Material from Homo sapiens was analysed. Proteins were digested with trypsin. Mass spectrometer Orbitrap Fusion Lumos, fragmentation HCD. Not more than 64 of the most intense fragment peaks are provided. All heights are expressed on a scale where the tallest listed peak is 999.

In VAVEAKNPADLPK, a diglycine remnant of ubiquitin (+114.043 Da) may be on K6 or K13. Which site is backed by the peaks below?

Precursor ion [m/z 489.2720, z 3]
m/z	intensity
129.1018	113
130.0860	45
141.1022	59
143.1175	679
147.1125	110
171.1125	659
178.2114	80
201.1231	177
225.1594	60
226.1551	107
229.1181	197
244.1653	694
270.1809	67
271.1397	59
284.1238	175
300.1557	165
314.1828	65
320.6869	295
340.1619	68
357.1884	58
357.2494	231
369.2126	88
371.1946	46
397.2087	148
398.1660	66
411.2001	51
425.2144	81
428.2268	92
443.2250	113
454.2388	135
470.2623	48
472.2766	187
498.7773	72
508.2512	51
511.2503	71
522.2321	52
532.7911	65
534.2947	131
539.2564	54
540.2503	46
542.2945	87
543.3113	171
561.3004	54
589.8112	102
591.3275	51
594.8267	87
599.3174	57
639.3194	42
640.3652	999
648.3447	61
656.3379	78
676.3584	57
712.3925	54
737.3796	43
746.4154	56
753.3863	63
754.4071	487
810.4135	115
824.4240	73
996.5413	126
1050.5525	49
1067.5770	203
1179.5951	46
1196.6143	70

The peptide is VAVEAK(+114.04)NPADLPK, with the modification on K6. Ion evidence (y2 at 244.1653, y6^2 at 320.6869 and y6 at 640.3652) fits K6, not K13.

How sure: 99%
Peak annotations:
640.3652: y6
244.1653: y2
143.1175: a2
171.1125: b2
754.4071: y7
320.6869: y6^2
357.2494: y3
1067.5770: y9
229.1181: VE internal
472.2766: y4
201.1231: VE-CO internal
284.1238: PAD internal
543.3113: y5
300.1557: AVE internal
397.2087: PADL internal
454.2388: K(+114.04)NP internal
534.2947: y9^2
996.5413: y8
443.2250: EAK(+114.04) internal
129.1018: y1-H2O
147.1125: y1
226.1551: y2-H2O
589.8112: y10-H2O^2
428.2268: AK(+114.04)N internal
542.2945: VEAK(+114.04) internal
425.2144: EAK(+114.04)-H2O internal
498.7773: y8^2
1196.6143: y10
270.1809: b3
398.1660: NPAD internal
314.1828: AK(+114.04) internal
648.3447: y11^2
357.1884: K(+114.04)N internal
712.3925: b6
1050.5525: y9-NH3
470.2623: b5
1179.5951: y10-NH3
371.1946: AVEA internal
130.0860: y1-NH3
737.3796: y7-NH3